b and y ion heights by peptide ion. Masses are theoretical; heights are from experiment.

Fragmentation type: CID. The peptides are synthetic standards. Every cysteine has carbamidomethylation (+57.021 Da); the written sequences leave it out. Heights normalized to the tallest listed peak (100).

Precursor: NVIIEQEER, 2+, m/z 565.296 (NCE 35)
175.119 2 y1
214.119 28 b2
304.162 7 y2
327.203 48 b3
433.204 6 y3
440.287 15 b4
458.740 14 y7^2
508.275 2 y8^2
569.329 2 b5
690.305 42 y5
697.388 3 b6
803.389 79 y6
826.430 4 b7
916.473 100 y7
955.473 3 b8

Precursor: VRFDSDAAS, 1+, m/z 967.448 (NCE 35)
403.245 1 b3
518.272 38 b4
605.304 4 b5
720.331 100 b6
791.368 11 b7
862.405 25 b8

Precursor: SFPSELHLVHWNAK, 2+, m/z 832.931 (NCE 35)
332.193 5 y3
399.693 1 b7^2
502.775 1 y8^2
518.272 12 y4
548.235 1 b5
559.317 3 y9^2
574.298 2 b10^2
623.838 5 y10^2
655.331 22 y5
661.319 5 b6
667.338 5 b11^2
715.881 100 y12^2
724.359 10 b12^2
754.399 40 y6
759.878 21 b13^2
789.415 10 y13^2
798.378 7 b7
867.484 12 y7
911.462 13 b8
1004.542 22 y8
1010.531 15 b9
1117.626 9 y9
1147.589 12 b10
1246.669 3 y10
1333.701 9 y11
1430.754 6 y12
1447.712 4 b12
1518.749 3 b13

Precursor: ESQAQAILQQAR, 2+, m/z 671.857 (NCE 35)
246.156 8 y2
345.140 4 b3
374.215 23 y3
400.243 2 y7^2
416.178 5 b4
464.272 3 y8^2
499.791 7 y9^2
502.273 50 y4
544.236 10 b5
563.820 14 y10^2
607.336 9 y11^2
615.273 100 b6
728.357 56 b7
799.478 53 y7
841.441 27 b8
927.537 31 y8
969.500 13 b9
998.574 12 y9
1097.559 8 b10
1168.596 9 b11